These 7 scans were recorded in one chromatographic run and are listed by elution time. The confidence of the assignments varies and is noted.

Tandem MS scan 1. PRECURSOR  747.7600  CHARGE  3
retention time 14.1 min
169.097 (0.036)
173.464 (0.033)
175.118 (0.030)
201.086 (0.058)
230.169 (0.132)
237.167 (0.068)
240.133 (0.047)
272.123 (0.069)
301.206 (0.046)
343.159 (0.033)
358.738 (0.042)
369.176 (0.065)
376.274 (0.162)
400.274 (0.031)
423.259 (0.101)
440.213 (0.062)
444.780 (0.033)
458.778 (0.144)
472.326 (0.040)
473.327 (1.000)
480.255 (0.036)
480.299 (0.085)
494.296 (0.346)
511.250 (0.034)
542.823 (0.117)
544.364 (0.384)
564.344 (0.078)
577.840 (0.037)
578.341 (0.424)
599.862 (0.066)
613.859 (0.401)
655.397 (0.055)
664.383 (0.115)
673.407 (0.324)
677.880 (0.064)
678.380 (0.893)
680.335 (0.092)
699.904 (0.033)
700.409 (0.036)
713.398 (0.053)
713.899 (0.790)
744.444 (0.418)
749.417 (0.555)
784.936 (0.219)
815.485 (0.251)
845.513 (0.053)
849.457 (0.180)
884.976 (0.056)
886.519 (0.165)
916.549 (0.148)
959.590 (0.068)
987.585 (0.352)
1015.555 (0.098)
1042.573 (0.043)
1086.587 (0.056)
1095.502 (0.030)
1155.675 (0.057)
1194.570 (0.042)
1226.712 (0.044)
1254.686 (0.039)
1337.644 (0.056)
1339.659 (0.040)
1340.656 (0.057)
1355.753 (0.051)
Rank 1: (tmt)-K(tmt)EEAAPAAEAAAEAPK(tmt), probability 99%
Precursor neutral mass: 2240.258 Da | Order not fixed by the main ion series: K1-E2
Marked peaks:
m/z 169.097: internal-AP
m/z 201.086: internal-EA
m/z 230.169: whole tag
m/z 237.167: y2²⁺
m/z 240.133: internal-AAP
m/z 272.123: internal-EAA
m/z 343.159: internal-AAEA
m/z 358.738: b2²⁺
m/z 369.176: internal-EAAP
m/z 376.274: y1
m/z 423.259: b3²⁺
m/z 440.213: internal-PAAEA
m/z 458.778: b4²⁺
m/z 473.327: y2
m/z 494.296: b5²⁺
m/z 511.250: internal-PAAEAA
m/z 542.823: b6²⁺
m/z 544.364: y3
m/z 578.341: b7²⁺
m/z 613.859: b8²⁺
m/z 655.397: y4-H2O
m/z 673.407: y4
m/z 678.380: b9²⁺
m/z 713.899: b10²⁺
m/z 744.444: y5
m/z 749.417: b11²⁺
m/z 784.936: b12²⁺
m/z 815.485: y6
m/z 845.513: b3
m/z 849.457: b13²⁺
m/z 884.976: b14²⁺
m/z 886.519: y7
m/z 916.549: b4
m/z 959.590: a5
m/z 987.585: b5
m/z 1015.555: y8
m/z 1086.587: y9
m/z 1155.675: b7
m/z 1226.712: b8
m/z 1254.686: y11
m/z 1355.753: b9
Probably co-isolated: (tmt)-AVQTADAEAYAR [z=2] - y1 175.118, b2 400.274, y4 480.255, y6 680.335, y10 1095.502, y11 1194.570

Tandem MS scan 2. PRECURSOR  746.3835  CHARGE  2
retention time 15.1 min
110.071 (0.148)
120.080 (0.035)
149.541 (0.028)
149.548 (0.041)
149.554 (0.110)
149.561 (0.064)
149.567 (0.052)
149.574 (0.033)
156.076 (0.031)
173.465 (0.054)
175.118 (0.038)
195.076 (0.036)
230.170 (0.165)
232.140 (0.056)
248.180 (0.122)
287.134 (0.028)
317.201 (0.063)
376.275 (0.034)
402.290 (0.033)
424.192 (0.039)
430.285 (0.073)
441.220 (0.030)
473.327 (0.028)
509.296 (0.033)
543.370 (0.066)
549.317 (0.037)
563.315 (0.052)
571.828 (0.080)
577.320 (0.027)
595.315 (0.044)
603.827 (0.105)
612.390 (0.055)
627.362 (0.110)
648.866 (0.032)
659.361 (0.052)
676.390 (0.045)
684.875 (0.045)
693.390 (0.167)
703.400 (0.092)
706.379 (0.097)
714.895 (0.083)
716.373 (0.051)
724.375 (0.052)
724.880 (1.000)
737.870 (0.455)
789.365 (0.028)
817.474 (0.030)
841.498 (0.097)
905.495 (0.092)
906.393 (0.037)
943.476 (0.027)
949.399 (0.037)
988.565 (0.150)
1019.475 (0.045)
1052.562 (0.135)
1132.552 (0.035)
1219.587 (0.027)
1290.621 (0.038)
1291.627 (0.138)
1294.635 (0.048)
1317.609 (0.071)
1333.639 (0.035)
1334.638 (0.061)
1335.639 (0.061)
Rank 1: (tmt)-SLLEGEGSSGGGGR, probability 35% or something else, probability 65%
Precursor neutral mass: 1490.752 Da
Marked peaks:
m/z 175.118: y1
m/z 230.170: whole tag
m/z 232.140: y2
m/z 317.201: b1
m/z 402.290: a2
m/z 430.285: b2
m/z 543.370: b3
m/z 737.870: precursor-NH3²⁺
m/z 949.399: y11

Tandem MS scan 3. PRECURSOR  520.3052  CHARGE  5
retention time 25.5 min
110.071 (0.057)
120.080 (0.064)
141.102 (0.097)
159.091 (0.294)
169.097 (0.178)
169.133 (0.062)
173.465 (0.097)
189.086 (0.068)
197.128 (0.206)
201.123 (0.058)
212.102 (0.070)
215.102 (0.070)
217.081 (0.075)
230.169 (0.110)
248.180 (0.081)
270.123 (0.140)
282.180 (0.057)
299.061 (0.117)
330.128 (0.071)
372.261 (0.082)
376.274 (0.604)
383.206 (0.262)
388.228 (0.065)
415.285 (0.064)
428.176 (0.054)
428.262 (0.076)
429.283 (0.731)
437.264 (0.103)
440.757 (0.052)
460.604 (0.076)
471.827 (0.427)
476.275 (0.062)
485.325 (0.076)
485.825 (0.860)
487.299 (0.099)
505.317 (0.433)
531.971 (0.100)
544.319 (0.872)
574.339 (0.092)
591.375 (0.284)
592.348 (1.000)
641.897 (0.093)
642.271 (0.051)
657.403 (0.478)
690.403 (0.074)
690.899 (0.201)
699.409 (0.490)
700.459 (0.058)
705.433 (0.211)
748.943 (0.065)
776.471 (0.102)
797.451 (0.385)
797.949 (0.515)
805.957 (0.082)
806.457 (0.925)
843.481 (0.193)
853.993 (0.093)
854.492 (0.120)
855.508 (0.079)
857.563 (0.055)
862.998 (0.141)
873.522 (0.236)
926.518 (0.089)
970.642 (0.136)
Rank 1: (tmt)-K(tmt)GVNLPNTDVDLPALSEK(tmt), probability 99%
Precursor neutral mass: 2596.490 Da | Order not fixed by the main ion series: K1-V3, P6-N7
Marked peaks:
m/z 141.102: internal-PA-CO
m/z 169.097: internal-PA
m/z 189.086: internal-TD-CO
m/z 201.123: internal-LS
m/z 212.102: internal-PN
m/z 215.102: internal-DV
m/z 217.081: internal-TD
m/z 230.169: whole tag
m/z 282.180: internal-LPA
m/z 330.128: internal-DVD
m/z 372.261: b3²⁺
m/z 376.274: y1
m/z 428.176: internal-PNTD
m/z 428.262: y6-H2O²⁺
m/z 429.283: b4²⁺
m/z 437.264: y6²⁺
m/z 485.825: b5²⁺
m/z 505.317: y2
m/z 574.339: y3-H2O
m/z 591.375: b7²⁺
m/z 592.348: y3
m/z 641.897: b8²⁺
m/z 642.271: internal-PNTDVD
m/z 690.403: b9-H2O²⁺
m/z 690.899: b9-NH3²⁺
m/z 699.409: b9²⁺
m/z 705.433: y4
m/z 748.943: b10²⁺
m/z 776.471: y5
m/z 797.451: b11-H2O²⁺
m/z 797.949: b11-NH3²⁺
m/z 806.457: b11²⁺
m/z 853.993: b12-H2O²⁺
m/z 854.492: b12-NH3²⁺
m/z 855.508: y6-H2O
m/z 857.563: b4
m/z 862.998: b12²⁺
m/z 873.522: y6
m/z 970.642: b5

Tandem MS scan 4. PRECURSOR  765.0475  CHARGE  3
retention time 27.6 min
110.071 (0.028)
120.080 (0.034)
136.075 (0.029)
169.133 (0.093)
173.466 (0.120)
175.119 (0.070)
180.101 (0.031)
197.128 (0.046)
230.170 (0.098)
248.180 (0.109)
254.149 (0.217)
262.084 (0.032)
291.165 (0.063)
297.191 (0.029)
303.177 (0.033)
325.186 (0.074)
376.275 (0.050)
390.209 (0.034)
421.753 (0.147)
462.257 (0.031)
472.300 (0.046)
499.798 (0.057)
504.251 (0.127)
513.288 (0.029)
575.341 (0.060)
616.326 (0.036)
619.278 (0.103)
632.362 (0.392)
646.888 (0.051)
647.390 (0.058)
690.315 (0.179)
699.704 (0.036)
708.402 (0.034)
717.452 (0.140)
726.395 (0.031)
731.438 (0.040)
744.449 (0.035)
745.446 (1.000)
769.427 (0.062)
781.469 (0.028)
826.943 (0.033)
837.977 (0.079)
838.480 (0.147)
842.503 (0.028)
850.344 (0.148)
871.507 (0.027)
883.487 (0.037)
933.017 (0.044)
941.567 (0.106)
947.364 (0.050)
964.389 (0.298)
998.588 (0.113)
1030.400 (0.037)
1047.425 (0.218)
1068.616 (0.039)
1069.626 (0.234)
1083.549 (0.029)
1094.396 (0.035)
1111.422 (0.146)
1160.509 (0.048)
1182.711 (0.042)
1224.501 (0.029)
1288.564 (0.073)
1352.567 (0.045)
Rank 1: (tmt)-MTLGLPVGAIM(ox)NC(cam)ADNSGAR, probability 99%
Precursor neutral mass: 2292.121 Da | Order not fixed by the main ion series: M1-T2, G18-A19
Marked peaks:
m/z 169.133: internal-PV-CO
m/z 175.119: y1
m/z 197.128: internal-PV
m/z 230.170: whole tag
m/z 254.149: internal-PVG
m/z 262.084: internal-M(ox)N
m/z 303.177: y3
m/z 325.186: internal-PVGA
m/z 390.209: y4
m/z 462.257: b2
m/z 504.251: y5
m/z 575.341: b3
m/z 619.278: y6
m/z 632.362: b4
m/z 690.315: y7
m/z 717.452: a5
m/z 745.446: b5
m/z 842.503: b6
m/z 850.344: y8
m/z 941.567: b7
m/z 947.364: y9-NH3
m/z 964.389: y9
m/z 998.588: b8
m/z 1047.425: y10-CH4SO
m/z 1069.626: b9
m/z 1094.396: y10-NH3
m/z 1111.422: y10
m/z 1160.509: y11-CH4SO
m/z 1182.711: b10
m/z 1224.501: y11
m/z 1288.564: y13-CH4SO
m/z 1352.567: y13

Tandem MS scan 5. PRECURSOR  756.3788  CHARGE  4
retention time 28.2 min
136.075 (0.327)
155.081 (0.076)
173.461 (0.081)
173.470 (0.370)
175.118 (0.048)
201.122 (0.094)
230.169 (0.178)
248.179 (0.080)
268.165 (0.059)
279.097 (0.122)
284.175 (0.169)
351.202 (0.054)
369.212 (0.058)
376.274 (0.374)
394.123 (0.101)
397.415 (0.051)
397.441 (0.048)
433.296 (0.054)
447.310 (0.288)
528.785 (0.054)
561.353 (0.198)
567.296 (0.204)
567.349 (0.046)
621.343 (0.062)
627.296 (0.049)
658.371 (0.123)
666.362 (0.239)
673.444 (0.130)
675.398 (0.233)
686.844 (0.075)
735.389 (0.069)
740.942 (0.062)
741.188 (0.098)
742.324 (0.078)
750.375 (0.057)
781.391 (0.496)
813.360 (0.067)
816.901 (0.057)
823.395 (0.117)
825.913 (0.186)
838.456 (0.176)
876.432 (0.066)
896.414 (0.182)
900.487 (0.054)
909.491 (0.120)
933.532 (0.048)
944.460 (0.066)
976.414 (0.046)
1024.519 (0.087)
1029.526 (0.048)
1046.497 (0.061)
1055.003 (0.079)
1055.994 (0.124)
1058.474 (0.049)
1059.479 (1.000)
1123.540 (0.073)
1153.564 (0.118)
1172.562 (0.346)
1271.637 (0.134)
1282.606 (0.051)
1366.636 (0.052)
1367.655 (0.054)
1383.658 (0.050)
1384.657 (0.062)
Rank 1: (tmt)-SSYVDYDLVTPGLTEEDAYNNAK(tmt), probability 99%
Precursor neutral mass: 3021.486 Da | Order not fixed by the main ion series: S1-Y3, P11-L13
Marked peaks:
m/z 136.075: immonium Y
m/z 155.081: internal-PG
m/z 201.122: internal-VT
m/z 230.169: whole tag
m/z 268.165: internal-PGL
m/z 279.097: internal-DY
m/z 369.212: internal-TPGL
m/z 376.274: y1
m/z 394.123: internal-DYD
m/z 447.310: y2
m/z 561.353: y3
m/z 567.296: b3
m/z 627.296: internal-PGLTEE
m/z 658.371: y4-NH3
m/z 666.362: b4
m/z 675.398: y4
m/z 781.391: b5
m/z 816.901: y13-H2O²⁺
m/z 825.913: y13²⁺
m/z 838.456: y5
m/z 876.432: y14²⁺
m/z 909.491: y6
m/z 944.460: b6
m/z 1024.519: y7
m/z 1059.479: b7
m/z 1153.564: y8
m/z 1172.562: b8
m/z 1271.637: b9
m/z 1282.606: y9
m/z 1366.636: y10-NH3
m/z 1383.658: y10
m/z 1384.657: y10 isotope

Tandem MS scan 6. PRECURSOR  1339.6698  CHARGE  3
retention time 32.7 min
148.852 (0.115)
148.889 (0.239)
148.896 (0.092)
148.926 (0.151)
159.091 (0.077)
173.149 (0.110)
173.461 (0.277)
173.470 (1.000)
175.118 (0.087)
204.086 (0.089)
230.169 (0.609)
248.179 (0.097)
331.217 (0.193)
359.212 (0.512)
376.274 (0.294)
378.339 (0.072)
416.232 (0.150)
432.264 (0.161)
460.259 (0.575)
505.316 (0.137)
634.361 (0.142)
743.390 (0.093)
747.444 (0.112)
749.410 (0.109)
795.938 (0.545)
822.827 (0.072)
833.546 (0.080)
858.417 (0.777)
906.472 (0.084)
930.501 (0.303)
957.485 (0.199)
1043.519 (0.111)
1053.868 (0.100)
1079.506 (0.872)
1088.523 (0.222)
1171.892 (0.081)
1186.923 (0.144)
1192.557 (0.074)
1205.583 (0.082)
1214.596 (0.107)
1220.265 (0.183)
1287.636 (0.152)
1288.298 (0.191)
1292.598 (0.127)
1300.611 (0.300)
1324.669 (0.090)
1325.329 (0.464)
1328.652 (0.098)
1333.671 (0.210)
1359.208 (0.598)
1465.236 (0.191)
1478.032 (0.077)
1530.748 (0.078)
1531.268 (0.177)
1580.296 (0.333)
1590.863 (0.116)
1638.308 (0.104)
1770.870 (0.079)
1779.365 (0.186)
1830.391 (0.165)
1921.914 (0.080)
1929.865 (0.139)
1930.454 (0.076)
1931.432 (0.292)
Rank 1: (tmt)-ETPWDVMPDLYFYRDPEAEAEEK(tmt)IEEK(tmt), probability 99%
Precursor neutral mass: 4015.988 Da | Order not fixed by the main ion series: P3-W4, P8-D9, L10-D15, P16-E17, A18-E19, A20-K23
Marked peaks:
m/z 159.091: immonium W
m/z 230.169: whole tag
m/z 331.217: a1
m/z 359.212: b1
m/z 376.274: y1
m/z 432.264: a2
m/z 460.259: b2
m/z 505.316: y2
m/z 634.361: y3
m/z 743.390: b4
m/z 747.444: y4
m/z 858.417: b5
m/z 930.501: y12²⁺
m/z 957.485: b6
m/z 1079.506: b15²⁺
m/z 1088.523: b7
m/z 1192.557: b17²⁺
m/z 1220.265: y26³⁺
m/z 1292.598: b19²⁺
m/z 1300.611: b9
m/z 1333.671: precursor-H2O³⁺
m/z 1359.208: y18²⁺
m/z 1465.236: y20²⁺
m/z 1530.748: y21²⁺
m/z 1580.296: y22²⁺
m/z 1770.870: y25-NH3²⁺
m/z 1779.365: y25²⁺

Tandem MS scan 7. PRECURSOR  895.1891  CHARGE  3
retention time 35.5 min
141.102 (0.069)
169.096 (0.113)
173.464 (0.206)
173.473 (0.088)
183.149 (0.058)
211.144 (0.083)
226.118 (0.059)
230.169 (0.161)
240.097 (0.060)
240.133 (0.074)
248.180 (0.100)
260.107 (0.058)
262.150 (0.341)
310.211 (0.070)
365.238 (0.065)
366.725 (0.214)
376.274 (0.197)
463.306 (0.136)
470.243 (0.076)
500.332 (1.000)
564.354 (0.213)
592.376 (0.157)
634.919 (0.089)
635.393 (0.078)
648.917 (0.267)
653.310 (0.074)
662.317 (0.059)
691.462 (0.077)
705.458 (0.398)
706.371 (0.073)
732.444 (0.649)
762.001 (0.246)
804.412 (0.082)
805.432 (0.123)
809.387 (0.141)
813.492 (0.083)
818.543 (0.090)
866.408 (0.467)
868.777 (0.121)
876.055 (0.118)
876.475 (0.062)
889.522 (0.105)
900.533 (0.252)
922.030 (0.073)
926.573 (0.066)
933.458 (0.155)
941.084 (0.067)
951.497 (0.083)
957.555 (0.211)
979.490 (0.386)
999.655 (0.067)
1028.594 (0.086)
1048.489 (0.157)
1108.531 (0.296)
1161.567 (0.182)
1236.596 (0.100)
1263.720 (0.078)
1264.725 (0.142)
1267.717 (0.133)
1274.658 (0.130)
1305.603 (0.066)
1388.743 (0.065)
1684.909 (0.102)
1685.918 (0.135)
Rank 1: (tmt)-ALIK(tmt)DPSILILDEATAALDSR, probability 90%
Precursor neutral mass: 2682.545 Da | Order not fixed by the main ion series: A1-D5, P6-S7, A14-D19, S20-R21
Marked peaks:
m/z 230.169: whole tag
m/z 262.150: y2
m/z 500.332: b5²⁺
m/z 592.376: b7²⁺
m/z 648.917: b8²⁺
m/z 705.458: b9²⁺
m/z 762.001: b10²⁺
m/z 804.412: y8
m/z 818.543: b11²⁺
m/z 876.055: b12²⁺
m/z 889.522: precursor-NH3³⁺
m/z 933.458: y9
m/z 999.655: b5
m/z 1048.489: y10
m/z 1161.567: y11
m/z 1274.658: y12
m/z 1684.909: y16
m/z 1685.918: y16 isotope

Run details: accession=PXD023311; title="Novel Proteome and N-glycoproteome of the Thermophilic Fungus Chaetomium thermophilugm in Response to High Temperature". The sample was sourced from Thermochaetoides thermophila. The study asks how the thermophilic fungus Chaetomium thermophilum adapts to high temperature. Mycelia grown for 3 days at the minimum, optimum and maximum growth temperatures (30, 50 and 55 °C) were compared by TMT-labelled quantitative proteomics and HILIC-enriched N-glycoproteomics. The sample: strain: CGMCC 3.17990; material: mycelium; medium: CCM medium; time: 3 days growth; temperature: 30, 50 and 55 °C mixed in one TMT set; fraction: 7. Proteolysis: trypsin. MS instrument: Q Exactive Plus | fragmentation: HCD.